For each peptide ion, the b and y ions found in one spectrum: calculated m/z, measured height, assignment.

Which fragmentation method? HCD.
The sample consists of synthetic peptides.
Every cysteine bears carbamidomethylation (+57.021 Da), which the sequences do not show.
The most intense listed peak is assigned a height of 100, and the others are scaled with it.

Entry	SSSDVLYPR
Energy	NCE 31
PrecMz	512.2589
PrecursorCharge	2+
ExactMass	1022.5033
| Ion m/z | Int. | assignment |
| :-: | :-: | :-: |
| 548.32 | 100 | y4 |
| 849.45 | 71 | y7 |
| 435.24 | 60 | y3 |
| 647.39 | 58 | y5 |
| 272.17 | 37 | y2 |
| 762.41 | 33 | y6 |
| 175.07 | 29 | b2 |
| 377.13 | 18 | b4 |
| 936.48 | 8 | y8 |

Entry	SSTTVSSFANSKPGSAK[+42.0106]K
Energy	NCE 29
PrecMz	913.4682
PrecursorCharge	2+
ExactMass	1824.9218
| Ion m/z | Int. | assignment |
| :-: | :-: | :-: |
| 629.36 | 100 | y6 |
| 1350.70 | 79 | y13 |
| 1029.57 | 48 | y10 |
| 1263.67 | 35 | y12 |
| 675.85 | 30 | y13^2 |
| 958.53 | 24 | y9 |
| 1176.64 | 22 | y11 |
| 757.46 | 16 | y7 |
| 725.39 | 15 | y14^2 |
| 844.49 | 15 | y8 |
| 317.22 | 12 | y2 |
| 775.91 | 12 | y15^2 |
| 1449.77 | 12 | y14 |
| 377.17 | 6 | b4 |
| 476.24 | 5 | b5 |
| 826.44 | 5 | y16^2 |
| 632.34 | 4 | y12^2 |
| 388.26 | 3 | y3 |

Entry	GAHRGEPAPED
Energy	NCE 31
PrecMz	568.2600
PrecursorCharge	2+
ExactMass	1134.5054
| Ion m/z | Int. | assignment |
| :-: | :-: | :-: |
| 776.38 | 100 | b8 |
| 360.14 | 85 | y3 |
| 608.29 | 27 | b6 |
| 501.74 | 15 | b10^2 |
| 437.22 | 14 | b9^2 |
| 388.69 | 13 | b8^2 |
| 353.17 | 8 | b7^2 |
| 263.09 | 7 | y2 |
| 528.23 | 7 | y5 |
| 304.65 | 6 | b6^2 |
| 422.23 | 5 | b4 |
| 705.34 | 4 | b7 |
| 431.18 | 3 | y4 |

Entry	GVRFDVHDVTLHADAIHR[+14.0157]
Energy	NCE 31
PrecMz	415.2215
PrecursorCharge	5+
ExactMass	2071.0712
| Ion m/z | Int. | assignment |
| :-: | :-: | :-: |
| 575.29 | 100 | b5 |
| 463.73 | 70 | b8^2 |
| 326.19 | 69 | y2 |
| 417.22 | 39 | y7^2 |
| 189.13 | 36 | y1 |
| 696.38 | 34 | y6 |
| 625.34 | 28 | y5 |
| 674.36 | 25 | b6 |
| 521.60 | 23 | b14^3 |
| 510.31 | 21 | y4 |
| 406.21 | 17 | b7^2 |
| 513.26 | 16 | b9^2 |
| 524.29 | 16 | y9^2 |
| 439.28 | 14 | y3 |
| 163.60 | 13 | y2^2 |
| 278.48 | 13 | y7^3 |
| 348.69 | 11 | y6^2 |
| 466.91 | 11 | y12^3 |
| 563.79 | 11 | b10^2 |
| 573.82 | 10 | y10^2 |
| 255.66 | 7 | y4^2 |
| 459.57 | 7 | b12^3 |
| 313.20 | 6 | b3 |
| 833.44 | 6 | y7 |
| 157.10 | 5 | b2 |
| 620.33 | 5 | b11^2 |
| 220.14 | 4 | y3^2 |
| 349.86 | 2 | y9^3 |
| 473.76 | 2 | y8^2 |
| 538.28 | 2 | y14^3 |
| 545.27 | 2 | b15^3 |
| 811.42 | 2 | b7 |
| 926.45 | 2 | b8 |

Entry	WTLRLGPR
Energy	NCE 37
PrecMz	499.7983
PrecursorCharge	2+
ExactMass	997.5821
| Ion m/z | Int. | assignment |
| :-: | :-: | :-: |
| 442.28 | 100 | y4 |
| 175.12 | 87 | y1 |
| 329.19 | 67 | y3 |
| 557.32 | 40 | b4 |
| 288.13 | 33 | b2 |
| 356.23 | 33 | y6^2 |
| 727.42 | 33 | b6 |
| 272.17 | 27 | y2 |
| 406.76 | 27 | y7^2 |
| 824.48 | 20 | b7 |

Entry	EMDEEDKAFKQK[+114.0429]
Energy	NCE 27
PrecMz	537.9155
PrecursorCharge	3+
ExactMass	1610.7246
| Ion m/z | Int. | assignment |
| :-: | :-: | :-: |
| 676.33 | 100 | y10^2 |
| 618.81 | 21 | y9^2 |
| 554.29 | 15 | y8^2 |
| 664.38 | 11 | y4 |
| 741.85 | 11 | y11^2 |
| 489.77 | 10 | y7^2 |
| 517.31 | 10 | y3 |
| 261.16 | 9 | y1 |
| 735.41 | 9 | y5 |
| 389.21 | 5 | y2 |
| 261.09 | 2 | b2 |

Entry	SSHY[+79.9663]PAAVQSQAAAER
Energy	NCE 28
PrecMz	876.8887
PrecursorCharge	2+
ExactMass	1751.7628
| Ion m/z | Int. | assignment |
| :-: | :-: | :-: |
| 1198.62 | 100 | y12 |
| 555.16 | 58 | b4 |
| 789.86 | 35 | y14^2 |
| 312.13 | 19 | b3 |
| 1441.65 | 14 | y13 |
| 860.42 | 11 | y8 |
| 959.49 | 10 | y9 |
| 732.36 | 6 | y7 |
| 893.36 | 6 | b8 |
| 1030.53 | 6 | y10 |
| 794.29 | 5 | b7 |
| 833.37 | 5 | y15^2 |
| 175.12 | 4 | y1 |
| 721.33 | 4 | y13^2 |
| 723.25 | 3 | b6 |
| 1021.41 | 3 | b9 |
| 1101.56 | 3 | y11 |
| 375.20 | 2 | y3 |
| 446.24 | 2 | y4 |
| 517.27 | 2 | y5 |
| 304.16 | 1 | y2 |
| 1307.54 | 1 | b12 |
| 1578.66 | 1 | b15 |

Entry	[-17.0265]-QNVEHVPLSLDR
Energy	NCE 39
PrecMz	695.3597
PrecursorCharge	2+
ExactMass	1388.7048
| Ion m/z | Int. | assignment |
| :-: | :-: | :-: |
| 700.40 | 100 | y6 |
| 591.25 | 44 | b5 |
| 175.12 | 33 | y1 |
| 799.47 | 18 | y7 |
| 325.15 | 12 | b3 |
| 936.53 | 8 | y8 |
| 490.26 | 7 | y4 |
| 690.32 | 6 | b6 |
| 290.15 | 4 | y2 |
| 603.35 | 4 | y5 |
| 226.08 | 3 | b2 |
| 403.23 | 2 | y3 |
| 454.19 | 2 | b4 |
| 1065.57 | 2 | y9 |

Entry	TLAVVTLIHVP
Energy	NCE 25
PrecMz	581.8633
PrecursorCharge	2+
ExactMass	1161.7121
| Ion m/z | Int. | assignment |
| :-: | :-: | :-: |
| 215.14 | 100 | y2 |
| 286.18 | 89 | b3 |
| 948.59 | 63 | y9 |
| 778.48 | 61 | y7 |
| 385.24 | 51 | b4 |
| 679.41 | 43 | y6 |
| 877.55 | 25 | y8 |
| 465.28 | 19 | y4 |
| 352.20 | 18 | y3 |
| 484.31 | 15 | b5 |
| 116.07 | 14 | y1 |
| 578.37 | 11 | y5 |
| 474.80 | 10 | y9^2 |
| 1047.66 | 10 | b10 |
| 585.36 | 5 | b6 |
| 389.74 | 4 | y7^2 |
| 439.28 | 3 | y8^2 |
| 524.33 | 3 | b10^2 |
| 698.44 | 3 | b7 |
| 811.53 | 3 | b8 |

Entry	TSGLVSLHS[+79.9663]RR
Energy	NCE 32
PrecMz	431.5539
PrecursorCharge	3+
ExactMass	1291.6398
| Ion m/z | Int. | assignment |
| :-: | :-: | :-: |
| 175.12 | 100 | y1 |
| 189.09 | 79 | b2 |
| 467.73 | 20 | y7^2 |
| 246.11 | 19 | b3 |
| 748.36 | 13 | y5 |
| 331.22 | 12 | y2 |
| 418.20 | 12 | y6^2 |
| 596.30 | 11 | y10^2 |
| 498.22 | 10 | y3 |
| 835.39 | 9 | y6 |
| 166.11 | 6 | y2^2 |
| 635.28 | 6 | y4 |

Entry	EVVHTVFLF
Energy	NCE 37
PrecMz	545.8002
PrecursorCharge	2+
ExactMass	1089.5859
| Ion m/z | Int. | assignment |
| :-: | :-: | :-: |
| 166.09 | 100 | y1 |
| 566.29 | 46 | b5 |
| 665.36 | 37 | b6 |
| 812.43 | 31 | b7 |
| 465.25 | 25 | b4 |
| 279.17 | 18 | y2 |
| 229.12 | 4 | b2 |
| 925.51 | 2 | b8 |
| 328.19 | 1 | b3 |

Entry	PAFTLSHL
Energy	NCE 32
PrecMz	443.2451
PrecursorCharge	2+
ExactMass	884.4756
| Ion m/z | Int. | assignment |
| :-: | :-: | :-: |
| 269.16 | 100 | y2 |
| 169.10 | 87 | b2 |
| 356.19 | 64 | y3 |
| 717.39 | 56 | y6 |
| 788.43 | 50 | y7 |
| 570.32 | 39 | y5 |
| 469.28 | 22 | y4 |
| 132.10 | 16 | y1 |
| 316.17 | 12 | b3 |
| 417.21 | 9 | b4 |
| 617.33 | 5 | b6 |
| 377.70 | 4 | b7^2 |
| 530.30 | 3 | b5 |